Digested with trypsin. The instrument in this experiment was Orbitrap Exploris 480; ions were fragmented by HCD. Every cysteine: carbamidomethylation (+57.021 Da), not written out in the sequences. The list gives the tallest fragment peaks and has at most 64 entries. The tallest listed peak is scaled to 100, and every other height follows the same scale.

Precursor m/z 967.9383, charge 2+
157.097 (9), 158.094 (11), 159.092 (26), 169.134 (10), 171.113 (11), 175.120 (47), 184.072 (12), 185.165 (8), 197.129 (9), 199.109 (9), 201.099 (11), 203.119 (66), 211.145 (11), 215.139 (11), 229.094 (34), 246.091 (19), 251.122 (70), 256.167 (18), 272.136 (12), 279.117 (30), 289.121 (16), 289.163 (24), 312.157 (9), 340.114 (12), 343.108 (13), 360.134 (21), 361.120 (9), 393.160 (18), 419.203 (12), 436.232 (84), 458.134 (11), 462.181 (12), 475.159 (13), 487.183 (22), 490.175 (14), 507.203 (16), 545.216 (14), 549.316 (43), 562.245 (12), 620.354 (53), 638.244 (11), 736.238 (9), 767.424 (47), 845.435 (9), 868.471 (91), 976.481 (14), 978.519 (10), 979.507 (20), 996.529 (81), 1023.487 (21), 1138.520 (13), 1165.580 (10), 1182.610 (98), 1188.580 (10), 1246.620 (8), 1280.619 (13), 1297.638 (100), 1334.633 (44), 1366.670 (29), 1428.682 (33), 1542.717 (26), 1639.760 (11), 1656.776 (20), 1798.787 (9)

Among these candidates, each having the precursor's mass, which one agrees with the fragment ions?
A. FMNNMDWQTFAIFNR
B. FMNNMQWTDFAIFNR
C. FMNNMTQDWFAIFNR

A: FMNNMDWQTFAIFNR.

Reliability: 99%
Peak identities:
158.09: y1-NH3
159.09: immonium W
175.12: y1
201.10: int NN-CO
229.09: int NN
246.09: int MN
251.12: a2
272.14: y2-NH3
279.12: b2
289.16: y2
360.13: int MNN
361.12: int NMD
393.16: b3
419.20: y3-NH3
436.23: y3
475.16: int NNMD
490.18: b4-NH3
507.20: b4
549.32: y4
620.35: y5
638.24: b5
767.42: y6
868.47: y7
978.52: y8-H2O
979.51: y8-NH3
996.53: y8
1165.58: y9-NH3
1182.61: y9
1280.62: y10-NH3
1297.64: y10
1428.68: y11
1542.72: y12
1656.78: y13